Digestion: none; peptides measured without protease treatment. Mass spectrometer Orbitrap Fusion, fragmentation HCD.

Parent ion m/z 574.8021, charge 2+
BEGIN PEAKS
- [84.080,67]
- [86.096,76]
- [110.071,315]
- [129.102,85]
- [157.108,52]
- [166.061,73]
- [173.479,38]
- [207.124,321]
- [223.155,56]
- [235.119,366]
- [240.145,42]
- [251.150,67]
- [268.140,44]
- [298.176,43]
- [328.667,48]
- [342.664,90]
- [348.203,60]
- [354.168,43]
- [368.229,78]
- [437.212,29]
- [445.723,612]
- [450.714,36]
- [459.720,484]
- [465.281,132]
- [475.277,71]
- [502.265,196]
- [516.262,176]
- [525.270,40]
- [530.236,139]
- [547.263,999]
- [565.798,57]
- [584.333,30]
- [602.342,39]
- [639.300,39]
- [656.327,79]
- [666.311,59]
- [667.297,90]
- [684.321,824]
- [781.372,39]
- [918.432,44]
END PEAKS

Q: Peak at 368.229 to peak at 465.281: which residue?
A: The gap comes to 97.052. The residue that fits is proline (P), residue mass 97.053.

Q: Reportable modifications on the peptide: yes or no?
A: No reportable modification.

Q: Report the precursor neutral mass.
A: Result 1147.590 Da; calc: (m/z − 1.00728) × 2.

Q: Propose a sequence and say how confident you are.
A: RQFDHPHIV (confidence 99%)

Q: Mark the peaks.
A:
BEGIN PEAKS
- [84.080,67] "n/a"
- [86.096,76] "immonium L/I"
- [110.071,315] "immonium H"
- [129.102,85] "n/a"
- [157.108,52] "n/a"
- [166.061,73] "n/a"
- [173.479,38] "n/a"
- [207.124,321] "int(HP-CO)"
- [223.155,56] "int(HI-CO)"
- [235.119,366] "int(HP)"
- [240.145,42] "n/a"
- [251.150,67] "int(HI)"
- [268.140,44] "b2-NH3"
- [298.176,43] "n/a"
- [328.667,48] "n/a"
- [342.664,90] "b5++"
- [348.203,60] "int(PHI)"
- [354.168,43] "n/a"
- [368.229,78] "y3"
- [437.212,29] "n/a"
- [445.723,612] "n/a"
- [450.714,36] "b7-H2O++"
- [459.720,484] "b7++"
- [465.281,132] "y4"
- [475.277,71] "n/a"
- [502.265,196] "n/a"
- [516.262,176] "b8++"
- [525.270,40] "n/a"
- [530.236,139] "b4-NH3"
- [547.263,999] "b4"
- [565.798,57] "parent-H2O++"
- [584.333,30] "n/a"
- [602.342,39] "y5"
- [639.300,39] "n/a"
- [656.327,79] "a5"
- [666.311,59] "b5-H2O"
- [667.297,90] "b5-NH3"
- [684.321,824] "b5"
- [781.372,39] "b6"
- [918.432,44] "b7"
END PEAKS